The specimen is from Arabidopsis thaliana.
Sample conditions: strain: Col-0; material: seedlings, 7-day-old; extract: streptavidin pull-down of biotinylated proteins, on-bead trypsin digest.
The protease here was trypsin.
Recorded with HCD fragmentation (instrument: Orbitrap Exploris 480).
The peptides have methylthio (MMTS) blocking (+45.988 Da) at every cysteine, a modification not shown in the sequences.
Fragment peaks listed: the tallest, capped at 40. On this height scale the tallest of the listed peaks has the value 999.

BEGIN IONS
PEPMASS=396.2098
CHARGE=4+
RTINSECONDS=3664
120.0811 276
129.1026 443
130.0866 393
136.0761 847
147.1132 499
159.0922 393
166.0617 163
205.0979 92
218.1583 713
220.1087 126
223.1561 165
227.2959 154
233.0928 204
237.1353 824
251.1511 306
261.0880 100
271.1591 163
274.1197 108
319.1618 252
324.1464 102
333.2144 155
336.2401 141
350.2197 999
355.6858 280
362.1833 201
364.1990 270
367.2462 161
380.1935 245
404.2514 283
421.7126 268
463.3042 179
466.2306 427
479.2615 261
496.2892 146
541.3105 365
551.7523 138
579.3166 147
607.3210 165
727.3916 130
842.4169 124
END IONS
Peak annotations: 147.1132 y1 +K, 333.2144 y3 +SV, 404.2514 y4 +A, 541.3105 y5 +H, 271.1591 y5 2+, 727.3916 y6 +W, 364.1990 y6 2+, 842.4169 y7 +D, 421.7126 y7 2+, 237.1353 b2 +VH, 350.2197 b3 +L, 463.3042 b4 +I, 129.1026 y1-H2O, 130.0866 y1-NH3, 355.6858 y6-NH3 2+, 551.7523 y9-NH3 2+, 223.1561 int. HL-CO, 251.1511 int. HL, 324.1464 int. WH, 136.0761 imm Y, 159.0922 imm W
Putative peptide: VHLINYDWHASVK, probability 99%
Modifications: none
Calculated monoisotopic mass: 1580.8100 Da
Precursor mass error: +0.1 ppm
Neutral mass: 1580.810 Da